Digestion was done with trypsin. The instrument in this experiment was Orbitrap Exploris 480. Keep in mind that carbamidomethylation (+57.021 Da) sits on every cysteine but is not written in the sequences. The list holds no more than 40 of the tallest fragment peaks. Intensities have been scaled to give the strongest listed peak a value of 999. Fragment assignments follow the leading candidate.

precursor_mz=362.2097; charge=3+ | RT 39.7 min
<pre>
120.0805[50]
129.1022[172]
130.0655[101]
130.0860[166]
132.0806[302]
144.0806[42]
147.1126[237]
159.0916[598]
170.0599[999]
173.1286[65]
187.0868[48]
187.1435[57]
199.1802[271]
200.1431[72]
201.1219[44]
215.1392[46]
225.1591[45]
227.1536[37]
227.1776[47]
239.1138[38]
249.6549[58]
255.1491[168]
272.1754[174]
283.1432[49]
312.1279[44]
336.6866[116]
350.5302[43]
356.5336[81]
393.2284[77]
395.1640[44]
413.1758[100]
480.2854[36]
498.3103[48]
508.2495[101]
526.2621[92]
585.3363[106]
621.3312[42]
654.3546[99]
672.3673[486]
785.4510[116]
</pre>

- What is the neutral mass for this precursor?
  The neutral mass is 1083.607 Da, from (m/z − 1.00728) × 3.

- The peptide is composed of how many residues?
  The peptide has 9 residues.

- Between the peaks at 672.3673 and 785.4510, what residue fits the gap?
  gap=113.0837; residue=leucine or isoleucine (L/I); residue mass=113.0841

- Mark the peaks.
  - 147.1126: y1 +K
- 249.6549: y4 2+ +HTI
- 585.3363: y5 +S
- 672.3673: y6 +S
- 336.6866: y6 2+
- 785.4510: y7 +L
- 393.2284: y7 2+
- 129.1022: y1-H2O
- 130.0860: y1-NH3
- 654.3546: y6-H2O
- 272.1754: a2
- 356.5336: precursor-NH3 3+
- 173.1286: internal-LS-CO
- 187.1435: internal-TI-CO
- 201.1219: internal-LS
- 215.1392: internal-TI
- 239.1138: internal-HT
- 312.1279: internal-SSH
- 413.1758: internal-SSHT
- 159.0916: imm W

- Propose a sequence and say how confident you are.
  WLLSSHTIK
Confidence: 0.99
Could also be: none

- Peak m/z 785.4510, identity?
  The ion at m/z 785.4510 is y7, corresponding to the last 7 residues (LSSHTIK), charge 1+.

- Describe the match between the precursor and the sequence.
  Computed m/z 362.2098, giving -0.4 ppm error.

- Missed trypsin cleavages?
  None present.

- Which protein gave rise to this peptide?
  ferroxidase (f5, A0A8C4P120), residues 310 to 318.